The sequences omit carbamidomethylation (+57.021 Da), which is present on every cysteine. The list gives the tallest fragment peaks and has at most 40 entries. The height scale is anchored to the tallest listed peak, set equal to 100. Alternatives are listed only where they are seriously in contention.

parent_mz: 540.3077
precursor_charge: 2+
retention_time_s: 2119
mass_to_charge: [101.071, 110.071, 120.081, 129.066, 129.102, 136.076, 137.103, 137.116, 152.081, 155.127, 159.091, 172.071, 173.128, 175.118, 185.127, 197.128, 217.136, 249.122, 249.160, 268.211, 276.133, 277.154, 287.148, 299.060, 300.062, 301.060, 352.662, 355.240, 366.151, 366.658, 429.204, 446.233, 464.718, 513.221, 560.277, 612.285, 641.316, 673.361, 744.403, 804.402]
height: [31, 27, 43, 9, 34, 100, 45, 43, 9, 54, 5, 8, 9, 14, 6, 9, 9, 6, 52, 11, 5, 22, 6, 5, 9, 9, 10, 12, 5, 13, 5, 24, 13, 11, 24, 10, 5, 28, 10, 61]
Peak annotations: y1 (155.127) | y2 (268.211) | y3 (355.240) | b2 (172.071) | b4 (366.151) | b5 (513.221) | b6 (612.285) | y1-H2O (137.116) | immonium H (110.071) | immonium F (120.081)
Peptide call: NGGHFVISIK(+8), probability 99%
Modified residues: a heavy SILAC label on K10
Formula: C43[13C]6H78N12[15N]2O13
Intensity explained: 28%
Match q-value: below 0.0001
Organism: Homo sapiens
Measured neutral mass: 1078.601 Da

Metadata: In terms of species, the sample is from Homo sapiens. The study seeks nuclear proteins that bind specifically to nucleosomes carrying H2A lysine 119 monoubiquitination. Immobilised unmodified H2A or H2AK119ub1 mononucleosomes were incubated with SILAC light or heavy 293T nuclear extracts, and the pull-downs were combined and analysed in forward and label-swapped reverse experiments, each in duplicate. Conditions of this sample: strain: HEK293T; material: nuclear extract pull-down; extract: mononucleosome pull-down, in-gel digest; bait: H2AK119ub1 mononucleosome and unmodified H2A mononucleosome mixed. The enzyme used for digestion was trypsin. Spectra were recorded on Q Exactive using HCD fragmentation.